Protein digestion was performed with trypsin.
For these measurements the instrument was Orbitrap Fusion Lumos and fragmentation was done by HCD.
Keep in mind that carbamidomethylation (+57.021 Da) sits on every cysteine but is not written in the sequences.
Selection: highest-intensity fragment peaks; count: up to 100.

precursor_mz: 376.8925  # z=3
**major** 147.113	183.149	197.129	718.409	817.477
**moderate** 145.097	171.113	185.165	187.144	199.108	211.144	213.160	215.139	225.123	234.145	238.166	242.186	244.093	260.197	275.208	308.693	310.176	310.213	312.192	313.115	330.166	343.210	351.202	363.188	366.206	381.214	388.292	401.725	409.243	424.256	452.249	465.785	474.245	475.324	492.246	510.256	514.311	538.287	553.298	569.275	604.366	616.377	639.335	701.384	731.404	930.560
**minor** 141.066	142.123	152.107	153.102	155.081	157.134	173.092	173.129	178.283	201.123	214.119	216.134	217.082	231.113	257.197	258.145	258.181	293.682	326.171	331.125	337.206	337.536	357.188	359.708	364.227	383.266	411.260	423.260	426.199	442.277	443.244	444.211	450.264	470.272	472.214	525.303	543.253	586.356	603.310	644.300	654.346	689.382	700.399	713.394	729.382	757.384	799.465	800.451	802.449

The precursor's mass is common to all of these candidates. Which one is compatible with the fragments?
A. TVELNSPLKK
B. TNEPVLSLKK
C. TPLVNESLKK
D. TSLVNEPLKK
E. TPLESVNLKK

C
b and y ion matches: 7 for A, 7 for B, 18 for C, 4 for D and 10 for E.

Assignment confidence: 99%
Interpreted peaks: y1 +K (147.113) | y2 +K (275.208) | y3 +L (388.292) | y4 +S (475.324) | y4(2+) (238.166) | y5 +E (604.366) | y6 +N (718.409) | y6(2+) (359.708) | y7 +V (817.477) | y7(2+) (409.243) | y8 +L (930.560) | y8(2+) (465.785) | y9(2+) +P (514.311) | y9(3+) (343.210) | b2 +TP (199.108) | b3 +L (312.192) | b4 +V (411.260) | b5 +N (525.303) | b6 +E (654.346) | y2-H2O (257.197) | y2-NH3 (258.181) | y5-H2O (586.356) | y5-H2O(2+) (293.682) | y6-H2O (700.399) | y6-NH3 (701.384) | y7-H2O (799.465) | y7-NH3 (800.451) | a2 (171.113) | a4 (383.266) | int. PLV (310.213) | int. NES-H2O (313.115) | int. ESL (330.166) | int. NES (331.125) | int. PLVN (424.256) | int. NESL (444.211) | int. PLVNE (553.298)